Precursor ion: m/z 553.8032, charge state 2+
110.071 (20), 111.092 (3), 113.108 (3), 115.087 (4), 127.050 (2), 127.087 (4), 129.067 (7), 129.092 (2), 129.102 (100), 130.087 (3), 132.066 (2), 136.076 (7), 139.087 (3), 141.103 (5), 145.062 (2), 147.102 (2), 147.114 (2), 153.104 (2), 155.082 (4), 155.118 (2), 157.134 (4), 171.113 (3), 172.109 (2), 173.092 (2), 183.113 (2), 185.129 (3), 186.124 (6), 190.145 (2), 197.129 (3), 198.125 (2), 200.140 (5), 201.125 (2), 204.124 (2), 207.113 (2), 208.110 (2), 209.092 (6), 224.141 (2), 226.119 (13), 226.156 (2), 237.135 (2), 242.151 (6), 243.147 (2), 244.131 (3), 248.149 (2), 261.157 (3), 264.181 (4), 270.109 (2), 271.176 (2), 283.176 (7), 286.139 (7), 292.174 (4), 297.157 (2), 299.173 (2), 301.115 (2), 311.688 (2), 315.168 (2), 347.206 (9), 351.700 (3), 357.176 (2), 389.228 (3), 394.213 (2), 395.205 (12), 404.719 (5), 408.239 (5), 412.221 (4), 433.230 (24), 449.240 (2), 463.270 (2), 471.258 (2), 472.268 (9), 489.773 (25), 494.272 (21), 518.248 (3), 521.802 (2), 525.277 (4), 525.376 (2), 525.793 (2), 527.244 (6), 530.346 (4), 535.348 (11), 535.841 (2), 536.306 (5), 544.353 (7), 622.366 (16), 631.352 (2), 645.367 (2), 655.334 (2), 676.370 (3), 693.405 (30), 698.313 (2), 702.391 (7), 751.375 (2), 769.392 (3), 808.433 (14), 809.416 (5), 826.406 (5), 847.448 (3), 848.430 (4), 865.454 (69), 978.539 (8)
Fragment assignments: y3 +GRY (395.205) | y4 +V (494.272) | y5 +K (622.366) | y5^2 (311.688) | y6 +A (693.405) | y6^2 (347.206) | y7 +D (808.433) | y7^2 (404.719) | y8 +G (865.454) | y8^2 (433.230) | y9 +I (978.539) | y9^2 (489.773) | b2 +GA (129.067) | b3 +I (242.151) | b4 +G (299.173) | b10^2 (463.270) | y8-18 (847.448) | y8-17 (848.430) | b3-18 (224.141) | a4 (271.176) | int(AI-28) (157.134) | int(IG) (171.113) | int(AI) (185.129) | int(AK) (200.140) | int(IGD) (286.139) | int(DAK) (315.168) | int(AIGD) (357.176) | imm Y (136.076)
Best match: GAIGDAKVGRY
Assignment confidence: 99%
Mods: none | Theoretical neutral mass: 1105.5880 Da | Precursor error: +3.5 ppm | Intensity explained: 46% | Bonds covered: 8 of 10 | Protein: PDZ domain-containing protein GIPC1 (GIPC1, O14908) | Protein positions: 323-333 | Taxon: Homo sapiens | Residues the ladder does not order: G1-A2, G9-R10

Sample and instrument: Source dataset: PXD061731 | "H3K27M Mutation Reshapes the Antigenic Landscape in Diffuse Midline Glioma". Taxon: Homo sapiens. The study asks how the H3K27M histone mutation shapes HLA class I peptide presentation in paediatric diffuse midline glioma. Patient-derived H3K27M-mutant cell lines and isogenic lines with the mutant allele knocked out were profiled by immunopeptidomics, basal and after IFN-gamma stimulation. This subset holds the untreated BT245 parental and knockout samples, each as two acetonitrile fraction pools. Sample details: strain: BT245; material: cells; genotype: H3K27M knockout (mutant H3F3A allele disrupted); health: diffuse midline glioma, H3K27-altered; treatment: untreated; medium: tumour stem medium; extract: HLA class I immunoprecipitation (W6/32). No protease was added before measurement. The instrument in this experiment was Orbitrap Exploris 480; ions were fragmented by HCD.